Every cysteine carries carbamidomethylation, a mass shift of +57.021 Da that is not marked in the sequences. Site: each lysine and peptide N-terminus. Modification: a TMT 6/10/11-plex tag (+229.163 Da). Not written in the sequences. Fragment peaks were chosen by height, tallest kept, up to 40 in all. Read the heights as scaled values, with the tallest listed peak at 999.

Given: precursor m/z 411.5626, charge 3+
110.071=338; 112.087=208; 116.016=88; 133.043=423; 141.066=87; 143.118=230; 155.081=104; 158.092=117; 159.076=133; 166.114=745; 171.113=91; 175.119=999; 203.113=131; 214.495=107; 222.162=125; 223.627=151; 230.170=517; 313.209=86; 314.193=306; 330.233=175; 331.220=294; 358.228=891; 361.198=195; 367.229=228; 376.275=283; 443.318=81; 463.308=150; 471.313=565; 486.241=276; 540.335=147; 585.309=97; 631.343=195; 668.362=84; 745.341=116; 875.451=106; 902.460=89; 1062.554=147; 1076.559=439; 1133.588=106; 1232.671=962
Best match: QICVGDRR
Match confidence: secure, 99%
Theoretical neutral mass: 1231.6658 Da
Share of listed intensity explained: 70%
Bond coverage: 6 of 7
Source protein: Cathepsin G (CTSG, P08311)
Position in protein: 184-191
Species: Homo sapiens
Peak labels:
- y1, 175.12
- precursor, 1232.67
- b1, 358.23
- y2(2+), 166.11
- b2, 471.31
- intact tag, 230.17
- immonium C(cam), 133.04
- y2-NH3, 314.19
- y2, 331.22
- y4-NH3, 486.24
- immonium R-NH3, 112.09
- b3, 631.34
- a1, 330.23
- y3(2+), 223.63
- y1-NH3, 158.09
- y6-NH3, 745.34
- y7, 875.45
- y5-NH3, 585.31
- b6, 902.46
- y2-H2O, 313.21
- a2, 443.32

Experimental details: Sample organism: Homo sapiens. Conditions of this sample: material: esophageal biopsy; multiplexed: Barrett's esophagus, paired adjacent normal and non-Barrett's control biopsies. Enzymatic digestion was performed using trypsin. Analysis was carried out on Q Exactive HF-X. Fragment m/z values are singly charged equivalents where a charge could be assigned, and as recorded otherwise.